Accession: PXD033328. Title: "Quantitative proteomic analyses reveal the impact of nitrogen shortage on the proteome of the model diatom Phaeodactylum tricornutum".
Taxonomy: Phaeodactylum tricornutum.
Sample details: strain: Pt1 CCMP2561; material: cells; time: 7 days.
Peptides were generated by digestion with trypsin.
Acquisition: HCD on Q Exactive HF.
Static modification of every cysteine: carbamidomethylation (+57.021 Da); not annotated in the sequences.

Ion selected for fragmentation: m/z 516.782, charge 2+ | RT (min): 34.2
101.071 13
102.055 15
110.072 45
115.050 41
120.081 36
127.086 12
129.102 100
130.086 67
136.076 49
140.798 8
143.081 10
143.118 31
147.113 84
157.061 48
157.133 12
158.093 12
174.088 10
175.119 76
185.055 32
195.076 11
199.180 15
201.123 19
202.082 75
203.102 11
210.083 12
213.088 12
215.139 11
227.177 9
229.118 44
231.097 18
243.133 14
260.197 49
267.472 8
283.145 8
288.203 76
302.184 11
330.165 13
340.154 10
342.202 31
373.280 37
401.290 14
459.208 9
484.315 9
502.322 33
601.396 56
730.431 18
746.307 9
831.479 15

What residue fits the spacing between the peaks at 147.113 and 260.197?
Spacing 113.084 -> leucine or isoleucine (L/I), residue mass 113.084.

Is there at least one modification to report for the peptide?
No.

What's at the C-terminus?
Lysine, K.

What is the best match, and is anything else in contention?
SNTEVELLK - near certain

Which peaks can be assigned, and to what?
y1-18 129.102, y1 147.113, b2 202.082, y1-17 130.086, y5 601.396, y2 260.197, y3 373.280, y4 502.322, b2-17 185.055, internal VEL 342.202, y6 730.431, y7 831.479, imm(E) 102.055, internal TEV 330.165, a2 174.088, y4-18 484.315, internal TEVE 459.208

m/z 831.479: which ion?
The peak at m/z 831.479 is the ion y7, which here means the last 7 residues (TEVELLK), charge 1+.